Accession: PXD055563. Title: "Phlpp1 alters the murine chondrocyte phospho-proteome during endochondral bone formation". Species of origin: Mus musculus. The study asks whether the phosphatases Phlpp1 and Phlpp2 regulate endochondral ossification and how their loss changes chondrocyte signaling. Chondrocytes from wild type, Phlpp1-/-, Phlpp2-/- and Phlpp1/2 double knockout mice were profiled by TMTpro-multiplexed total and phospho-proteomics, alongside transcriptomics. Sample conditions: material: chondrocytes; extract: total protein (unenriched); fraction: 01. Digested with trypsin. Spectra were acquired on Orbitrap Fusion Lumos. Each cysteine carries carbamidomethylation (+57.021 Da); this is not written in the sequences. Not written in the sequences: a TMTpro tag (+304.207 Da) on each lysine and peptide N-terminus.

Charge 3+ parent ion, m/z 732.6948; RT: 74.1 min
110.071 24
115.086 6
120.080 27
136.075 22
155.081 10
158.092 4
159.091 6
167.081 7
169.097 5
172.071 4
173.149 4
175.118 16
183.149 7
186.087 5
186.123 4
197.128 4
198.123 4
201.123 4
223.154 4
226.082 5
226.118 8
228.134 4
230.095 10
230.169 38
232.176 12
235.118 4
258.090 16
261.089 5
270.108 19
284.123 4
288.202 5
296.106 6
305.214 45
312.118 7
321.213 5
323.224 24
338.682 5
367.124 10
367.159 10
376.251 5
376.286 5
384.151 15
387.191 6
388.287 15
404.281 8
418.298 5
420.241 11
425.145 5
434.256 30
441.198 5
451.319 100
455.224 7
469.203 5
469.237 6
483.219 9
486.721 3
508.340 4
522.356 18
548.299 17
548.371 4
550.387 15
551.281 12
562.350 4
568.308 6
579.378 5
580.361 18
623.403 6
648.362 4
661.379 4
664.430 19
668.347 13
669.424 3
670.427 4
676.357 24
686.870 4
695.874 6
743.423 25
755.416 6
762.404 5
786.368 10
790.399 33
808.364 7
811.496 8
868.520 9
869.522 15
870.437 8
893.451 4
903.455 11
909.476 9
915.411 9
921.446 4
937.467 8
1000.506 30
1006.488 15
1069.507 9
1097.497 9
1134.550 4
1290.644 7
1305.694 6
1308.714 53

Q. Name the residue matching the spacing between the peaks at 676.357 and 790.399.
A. A residue mass of 114.043, that of asparagine (N), matches the observed gap of 114.042.

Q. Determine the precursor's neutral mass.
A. (m/z − 1.00728) × 3 = 2195.063 Da.

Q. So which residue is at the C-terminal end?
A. Lysine (K)

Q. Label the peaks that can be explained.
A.
451.319	y1
580.361	y2
743.423	y3
903.455	y4
1000.506	y5
434.256	b1
548.299	b2
676.357	b3
790.399	b4
937.467	b5
1097.497	b6
562.350	y2-H2O
648.362	a3
762.404	a4
909.476	a5
1069.507	a6
120.080	imm. F
136.075	imm. Y
305.214	intact tag

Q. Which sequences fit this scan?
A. ENQNFCVPCYEK - 0.99